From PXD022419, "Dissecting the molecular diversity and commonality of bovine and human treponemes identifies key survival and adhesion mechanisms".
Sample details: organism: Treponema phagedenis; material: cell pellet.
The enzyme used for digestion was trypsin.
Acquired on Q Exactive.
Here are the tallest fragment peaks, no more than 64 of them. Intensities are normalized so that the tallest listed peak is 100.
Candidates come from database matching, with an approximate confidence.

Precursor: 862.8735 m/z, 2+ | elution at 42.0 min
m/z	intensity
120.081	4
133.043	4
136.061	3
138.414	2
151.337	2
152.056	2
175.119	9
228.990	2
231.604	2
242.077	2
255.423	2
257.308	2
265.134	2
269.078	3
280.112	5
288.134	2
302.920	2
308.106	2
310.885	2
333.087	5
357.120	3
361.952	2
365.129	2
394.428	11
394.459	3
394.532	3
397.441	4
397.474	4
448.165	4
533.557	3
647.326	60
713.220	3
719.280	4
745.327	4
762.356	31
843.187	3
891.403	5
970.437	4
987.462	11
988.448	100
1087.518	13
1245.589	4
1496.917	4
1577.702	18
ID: GDC[Carbamidomethyl]FGTVPEN[Deamidated]SFTHR
Match confidence: near certain
Modified residues: carbamidomethylation on C3 and deamidation on N10
Elemental formula: C73H105N21O26S
Theoretical neutral mass: 1723.7260 Da
Precursor error: +3.7 ppm
Matched intensity: 71%
Protein match: V-type ATP synthase alpha chain (atpA, A0A0B7GVM1)
Peak assignments: 120.081 [imm(F)]; 133.043 [imm(C(cam))]; 175.119 [y1]; 280.112 [internal C[Carbamidomethyl]F-28]; 308.106 [internal C[Carbamidomethyl]F]; 333.087 [b3]; 365.129 [internal C[Carbamidomethyl]FG]; 647.326 [y5]; 719.280 [b7-18]; 745.327 [y6-17]; 762.356 [y6]; 891.403 [y7]; 970.437 [y8-18]; 988.448 [y8]; 1087.518 [y9]; 1245.589 [y11]